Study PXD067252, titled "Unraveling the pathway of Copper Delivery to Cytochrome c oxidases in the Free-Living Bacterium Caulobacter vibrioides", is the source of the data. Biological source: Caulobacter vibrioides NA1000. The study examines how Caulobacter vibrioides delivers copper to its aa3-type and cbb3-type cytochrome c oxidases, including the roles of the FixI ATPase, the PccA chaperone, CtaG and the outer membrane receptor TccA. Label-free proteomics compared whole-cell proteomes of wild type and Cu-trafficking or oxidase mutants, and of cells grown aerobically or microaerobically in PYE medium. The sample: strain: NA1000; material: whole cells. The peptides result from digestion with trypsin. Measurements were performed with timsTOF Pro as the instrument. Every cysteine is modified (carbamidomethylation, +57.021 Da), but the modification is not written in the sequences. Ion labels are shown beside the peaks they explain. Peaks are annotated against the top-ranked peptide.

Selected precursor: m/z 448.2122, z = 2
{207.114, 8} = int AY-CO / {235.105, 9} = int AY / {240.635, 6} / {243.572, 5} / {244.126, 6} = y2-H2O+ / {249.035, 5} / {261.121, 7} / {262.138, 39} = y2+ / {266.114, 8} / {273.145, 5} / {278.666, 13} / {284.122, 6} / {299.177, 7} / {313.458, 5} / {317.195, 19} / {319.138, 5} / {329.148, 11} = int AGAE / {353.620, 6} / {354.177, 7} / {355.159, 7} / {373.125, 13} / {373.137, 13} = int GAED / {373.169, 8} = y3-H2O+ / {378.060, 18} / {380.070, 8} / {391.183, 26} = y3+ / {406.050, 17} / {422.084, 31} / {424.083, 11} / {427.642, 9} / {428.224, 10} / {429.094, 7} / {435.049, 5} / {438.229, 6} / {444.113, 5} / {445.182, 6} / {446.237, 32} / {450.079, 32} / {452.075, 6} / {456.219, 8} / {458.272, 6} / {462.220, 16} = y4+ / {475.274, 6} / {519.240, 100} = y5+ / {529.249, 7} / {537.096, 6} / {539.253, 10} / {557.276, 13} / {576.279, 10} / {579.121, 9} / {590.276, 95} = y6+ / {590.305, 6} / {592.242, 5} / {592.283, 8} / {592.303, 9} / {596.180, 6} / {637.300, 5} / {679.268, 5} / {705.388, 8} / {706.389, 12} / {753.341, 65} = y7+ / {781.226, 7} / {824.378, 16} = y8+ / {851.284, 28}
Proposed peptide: AAYAGAEDK
Confidence in the match: high, 99%
Close rivals: nothing close
Mods: none; Formula: C38H58N10O15; Calculated mass: 894.4083 Da; Precursor mass error: +1.7 ppm; Share of listed intensity explained: 45%; Backbone bonds with an ion: 7 of 8; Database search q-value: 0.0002; Measured neutral mass: 894.410 Da